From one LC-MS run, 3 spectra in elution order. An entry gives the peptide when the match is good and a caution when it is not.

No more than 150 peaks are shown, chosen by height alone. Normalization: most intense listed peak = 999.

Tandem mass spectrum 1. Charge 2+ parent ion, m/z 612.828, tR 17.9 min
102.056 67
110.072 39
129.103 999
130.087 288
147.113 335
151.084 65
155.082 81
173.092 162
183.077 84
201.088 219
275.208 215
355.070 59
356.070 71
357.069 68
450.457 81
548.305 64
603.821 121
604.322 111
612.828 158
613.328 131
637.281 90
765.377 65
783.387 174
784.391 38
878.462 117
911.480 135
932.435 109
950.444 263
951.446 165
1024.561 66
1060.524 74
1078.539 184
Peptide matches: {"EALKLEEDKK and a sodium ion in place of a proton (+21.982 Da), position not fixed by the fragments": 0.90}
Labelled peaks:
y1+: 147.113
y2+: 275.208
y6+: 783.387
y7+: 911.480
y8+: 1024.561
y9++: 548.305
b2+: 201.088
b8+: 950.444
b9+: 1078.539
y1-H2O+: 129.103
y1-NH3+: 130.087
y6-H2O+: 765.377
b2-H2O+: 183.077
b8-H2O+: 932.435
b9-H2O+: 1060.524
a1+: 102.056
a2+: 173.092
p-H2O++: 603.821
p++: 612.828
p-H2O++ M+1: 604.322
p++ M+1: 613.328
y6+ M+1: 784.391
b8+ M+1: 951.446

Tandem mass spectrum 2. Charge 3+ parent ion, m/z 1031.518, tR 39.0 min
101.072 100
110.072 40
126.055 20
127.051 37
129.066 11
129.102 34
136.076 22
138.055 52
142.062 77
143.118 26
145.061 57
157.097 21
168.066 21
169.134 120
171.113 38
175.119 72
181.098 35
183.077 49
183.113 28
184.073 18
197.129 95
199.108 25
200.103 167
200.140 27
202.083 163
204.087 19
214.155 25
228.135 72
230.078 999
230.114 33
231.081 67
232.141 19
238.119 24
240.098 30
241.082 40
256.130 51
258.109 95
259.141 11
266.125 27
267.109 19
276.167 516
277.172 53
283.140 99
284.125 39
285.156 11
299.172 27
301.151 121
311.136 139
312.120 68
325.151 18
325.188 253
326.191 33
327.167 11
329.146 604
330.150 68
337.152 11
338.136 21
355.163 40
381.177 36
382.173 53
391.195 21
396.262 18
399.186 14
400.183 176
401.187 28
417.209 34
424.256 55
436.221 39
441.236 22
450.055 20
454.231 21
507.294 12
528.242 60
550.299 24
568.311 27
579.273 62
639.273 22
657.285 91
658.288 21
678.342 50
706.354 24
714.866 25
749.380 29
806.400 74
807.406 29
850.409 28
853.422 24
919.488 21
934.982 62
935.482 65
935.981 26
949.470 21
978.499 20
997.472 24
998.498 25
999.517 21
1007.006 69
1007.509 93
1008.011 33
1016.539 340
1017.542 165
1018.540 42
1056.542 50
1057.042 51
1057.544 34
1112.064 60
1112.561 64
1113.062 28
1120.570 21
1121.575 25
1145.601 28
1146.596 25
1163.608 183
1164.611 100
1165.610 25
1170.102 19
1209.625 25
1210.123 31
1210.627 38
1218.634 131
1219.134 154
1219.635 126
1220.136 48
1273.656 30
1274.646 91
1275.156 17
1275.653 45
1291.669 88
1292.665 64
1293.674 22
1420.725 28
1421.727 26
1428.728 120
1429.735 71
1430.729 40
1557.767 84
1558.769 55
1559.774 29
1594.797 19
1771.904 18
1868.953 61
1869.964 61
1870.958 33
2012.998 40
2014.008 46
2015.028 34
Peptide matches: {"[Carbamidomethyl]-DGVAQEPVQVGSPTIEHQFPLGAVTSDTR": 0.70, "another sequence or form": 0.30}
Labelled peaks:
y1+: 175.119
y2+: 276.167
y3+: 391.195
y5+: 579.273
y6+: 678.342
y7+: 749.380
y8+: 806.400
y9+: 919.488
y10+: 1016.539
y11+: 1163.608
y12+: 1291.669
y13+: 1428.728
y13++: 714.866
y14+: 1557.767
y16+: 1771.904
y17+: 1868.953
y17++: 934.982
y18++: 978.499
y19+: 2012.998
y19++: 1007.006
y20++: 1056.542
y21++: 1120.570
y22++: 1170.102
y23++: 1218.634
b2+: 230.078
b3+: 329.146
b4+: 400.183
b5+: 528.242
b6+: 657.285
y2-NH3+: 259.141
y10-NH3+: 999.517
y11-H2O+: 1145.601
y12-H2O+: 1273.656
y12-NH3+: 1274.646
y13-NH3++: 706.354
y19-NH3++: 998.498
y21-NH3++: 1112.064
y23-H2O++: 1209.625
b3-H2O+: 311.136
b4-H2O+: 382.173
b6-H2O+: 639.273
a1+: 145.061
a2+: 202.083
a3+: 301.151
internal GA: 129.066
internal GV-CO: 129.102
internal VA-CO: 143.118
internal GV: 157.097
internal PV-CO: 169.134
internal VA: 171.113
internal PT-H2O: 181.098
internal PV: 197.129
internal PT: 199.108
internal AQ: 200.103
internal VQ-CO: 200.140
internal VQ: 228.135
internal QE-CO: 230.114
internal QE-H2O: 240.098
internal QE: 258.109
internal HQ: 266.125
internal EH: 267.109
internal QVG: 285.156
internal VAQ: 299.172
internal PVQ: 325.188
internal QEP-H2O: 337.152
internal QEP: 355.163
internal PVQV: 424.256
internal PTIE: 441.236
internal QEPV: 454.231
internal PVQVGS: 568.311
imm Q: 101.072
imm H: 110.072
b2+ M+1: 231.081
y2+ M+1: 277.172
internal PVQ M+1: 326.191
b3+ M+1: 330.150
b4+ M+1: 401.187
b6+ M+1: 658.288
y8+ M+1: 807.406
y17++ M+1: 935.482
y17++ M+2: 935.981
y19++ M+1: 1007.509
y19++ M+2: 1008.011
y10+ M+1: 1017.542
y10+ M+2: 1018.540
y20++ M+1: 1057.042
y20++ M+2: 1057.544
y21-NH3++ M+1: 1112.561
y21-NH3++ M+2: 1113.062
y11-H2O+ M+1: 1146.596
y11+ M+1: 1164.611
y11+ M+2: 1165.610
y23-H2O++ M+1: 1210.123
y23-H2O++ M+2: 1210.627
y23++ M+1: 1219.134
y23++ M+2: 1219.635
y23++ M+3: 1220.136
y12-NH3+ M+1: 1275.653
y12+ M+1: 1292.665
y12+ M+2: 1293.674
y13+ M+1: 1429.735
y13+ M+2: 1430.729
y14+ M+1: 1558.769
y14+ M+2: 1559.774
y17+ M+1: 1869.964
y17+ M+2: 1870.958
y19+ M+1: 2014.008
y19+ M+2: 2015.028

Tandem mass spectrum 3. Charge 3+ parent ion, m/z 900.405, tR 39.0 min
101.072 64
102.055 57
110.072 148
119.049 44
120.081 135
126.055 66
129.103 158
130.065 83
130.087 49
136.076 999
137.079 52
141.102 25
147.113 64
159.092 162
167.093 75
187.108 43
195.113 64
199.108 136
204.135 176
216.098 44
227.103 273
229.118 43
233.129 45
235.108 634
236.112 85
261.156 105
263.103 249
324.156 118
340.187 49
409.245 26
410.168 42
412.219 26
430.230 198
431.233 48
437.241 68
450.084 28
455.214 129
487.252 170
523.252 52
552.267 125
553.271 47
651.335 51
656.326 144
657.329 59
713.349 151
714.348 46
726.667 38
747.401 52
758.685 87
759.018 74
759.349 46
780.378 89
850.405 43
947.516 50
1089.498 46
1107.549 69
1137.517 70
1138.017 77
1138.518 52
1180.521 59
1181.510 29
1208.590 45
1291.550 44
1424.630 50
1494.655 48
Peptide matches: {"DFYPPEIDVEWQSNEH[Carbamidomethyl]PEPEGK": 0.30, "DFYPPEIDVEWQSNEHPE[Carbamidomethyl]PEGK": 0.05, "another sequence or form": 0.65}
Same sequence; the site is what is uncertain.
Labelled peaks under the best match:
y1+: 147.113
y2+: 204.135
y3++: 167.093
y4+: 430.230
y6+: 656.326
y7+: 850.405
y10+: 1180.521
y12+: 1494.655
y19++: 1137.517
y19+++: 758.685
b2+: 263.103
y1-H2O+: 129.103
y1-NH3+: 130.087
y2-NH3+: 187.108
y4-H2O+: 412.219
y11-NH3+: 1291.550
a2+: 235.108
internal PP: 195.113
internal PE-CO: 199.108
internal QS: 216.098
internal PE: 227.103
internal ID: 229.118
internal PPE: 324.156
internal PEI: 340.187
internal PPEI: 437.241
internal PEID: 455.214
internal PPEID: 552.267
internal PPEIDV: 651.335
imm Q: 101.072
imm E: 102.055
imm H: 110.072
imm F: 120.081
imm Y: 136.076
imm W: 159.092
imm Y M+1: 137.079
a2+ M+1: 236.112
y4+ M+1: 431.233
internal PPEID M+1: 553.271
y6+ M+1: 657.329
y19+++ M+1: 759.018
y19+++ M+2: 759.349
y19++ M+1: 1138.017
y19++ M+2: 1138.518

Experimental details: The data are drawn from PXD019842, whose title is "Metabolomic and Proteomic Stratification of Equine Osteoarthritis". The sample originates from Equus caballus. Sample details: material: synovial fluid; extract: native (no depletion). The protein sample was treated with trypsin for digestion. The instrument used was Q Exactive.